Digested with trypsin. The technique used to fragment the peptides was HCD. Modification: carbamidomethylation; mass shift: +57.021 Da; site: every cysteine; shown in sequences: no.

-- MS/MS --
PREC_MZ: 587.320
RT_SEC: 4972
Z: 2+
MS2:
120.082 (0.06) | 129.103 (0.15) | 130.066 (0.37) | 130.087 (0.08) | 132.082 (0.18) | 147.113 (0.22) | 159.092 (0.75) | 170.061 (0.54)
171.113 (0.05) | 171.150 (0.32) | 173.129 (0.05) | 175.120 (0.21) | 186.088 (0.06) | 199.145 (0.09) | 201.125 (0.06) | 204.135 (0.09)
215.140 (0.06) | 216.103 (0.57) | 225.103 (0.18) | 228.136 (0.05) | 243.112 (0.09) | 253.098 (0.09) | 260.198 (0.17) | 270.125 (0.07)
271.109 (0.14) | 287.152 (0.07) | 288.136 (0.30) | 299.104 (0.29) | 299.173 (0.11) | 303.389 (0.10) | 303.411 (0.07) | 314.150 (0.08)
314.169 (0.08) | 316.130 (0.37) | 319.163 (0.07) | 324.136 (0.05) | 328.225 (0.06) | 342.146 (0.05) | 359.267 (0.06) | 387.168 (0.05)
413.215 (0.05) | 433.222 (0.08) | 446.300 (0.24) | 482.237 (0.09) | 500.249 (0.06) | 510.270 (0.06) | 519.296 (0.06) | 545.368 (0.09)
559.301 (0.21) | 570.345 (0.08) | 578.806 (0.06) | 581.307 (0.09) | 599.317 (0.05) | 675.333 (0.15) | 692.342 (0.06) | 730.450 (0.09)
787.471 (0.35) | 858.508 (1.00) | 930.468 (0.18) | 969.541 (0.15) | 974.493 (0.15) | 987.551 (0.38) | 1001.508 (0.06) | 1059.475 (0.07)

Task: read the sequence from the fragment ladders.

The precursor, m/z 587.320 with charge state 2+, has neutral mass 1172.625 Da.

The y series is read from the C-terminus and starts from water plus a proton (19.018):
y1 147.113: +128.095 = K
y2 260.198: +113.085 = L/I
y3 359.267: +99.069 = V
y4 446.300: +87.033 = S
y5 545.368: +99.068 = V
y7 730.450: +185.082 = a gap, perhaps A + N, or G + Q
y8 787.471: +57.021 = G
y9 858.508: +71.037 = A
y10 987.551: +129.043 = E
Gap between the last y ion and the whole peptide (MH+): 186.08 = W

b-ion series, N-terminus onward, starting at 1.007 (a proton):
b2 316.130: +315.123 = a gap, perhaps E + W
b3 387.168: +71.038 = A

Reading, N- to C-terminus: WEAG{185.082}VSVLK (unresolved stretches are given as masses). Read L as L or I.

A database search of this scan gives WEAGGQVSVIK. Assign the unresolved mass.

The gap of 185.082 is GQ, calculated 185.080.
The peptide's calculated mass is 1172.619 Da.

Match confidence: firm
Ions assigned:
m/z 147.113: y1
m/z 260.198: y2
m/z 359.267: y3
m/z 446.300: y4
m/z 545.368: y5
m/z 730.450: y7
m/z 787.471: y8
m/z 858.508: y9
m/z 987.551: y10
m/z 316.130: b2
m/z 387.168: b3
m/z 129.103: y1-H2O
m/z 130.087: y1-NH3
m/z 969.541: y10-H2O
m/z 288.136: a2
m/z 578.806: prec-NH3^2+
m/z 186.088: int(GQ)
m/z 228.136: int(QV)
m/z 243.112: int(GGQ)
m/z 159.092: imm(W)